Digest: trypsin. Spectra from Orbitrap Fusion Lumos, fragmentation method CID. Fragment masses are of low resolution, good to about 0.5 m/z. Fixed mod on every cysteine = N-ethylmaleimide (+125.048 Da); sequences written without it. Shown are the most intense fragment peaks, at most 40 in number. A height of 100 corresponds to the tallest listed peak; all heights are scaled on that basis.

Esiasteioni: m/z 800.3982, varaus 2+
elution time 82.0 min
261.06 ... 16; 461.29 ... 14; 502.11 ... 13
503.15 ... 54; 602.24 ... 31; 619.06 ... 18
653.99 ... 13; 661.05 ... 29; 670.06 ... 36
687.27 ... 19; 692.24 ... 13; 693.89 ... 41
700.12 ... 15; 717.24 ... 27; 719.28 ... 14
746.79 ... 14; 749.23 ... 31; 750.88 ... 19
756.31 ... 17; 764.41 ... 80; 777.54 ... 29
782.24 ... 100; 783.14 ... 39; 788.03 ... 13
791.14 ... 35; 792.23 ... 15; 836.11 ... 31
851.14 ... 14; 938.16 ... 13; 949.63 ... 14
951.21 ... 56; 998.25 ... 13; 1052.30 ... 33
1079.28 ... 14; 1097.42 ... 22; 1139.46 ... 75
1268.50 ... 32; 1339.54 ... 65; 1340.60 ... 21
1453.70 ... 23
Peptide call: FLAESTDSFVNELK
Posterior probability: 99%
Next best: nothing close
Calculated monoisotopic mass: 1598.7828 Da; Error: -0.6 ppm; Explained intensity: 58%; Bond coverage: 10 of 13; Order not fixed by the main ion series: F1-L2, N11-L13
Peak labels:
mz,ion
764.41,b7
1139.46,y10
1339.54,y12
951.21,y8
503.15,y4
670.06,y12++
791.14,parent-H2O++
1052.30,y9
1268.50,y11
836.11,y7
602.24,y5
749.23,y6
1453.70,b13
1097.42,b10
261.06,b2
1079.28,b10-H2O
461.29,b4
851.14,b8
998.25,b9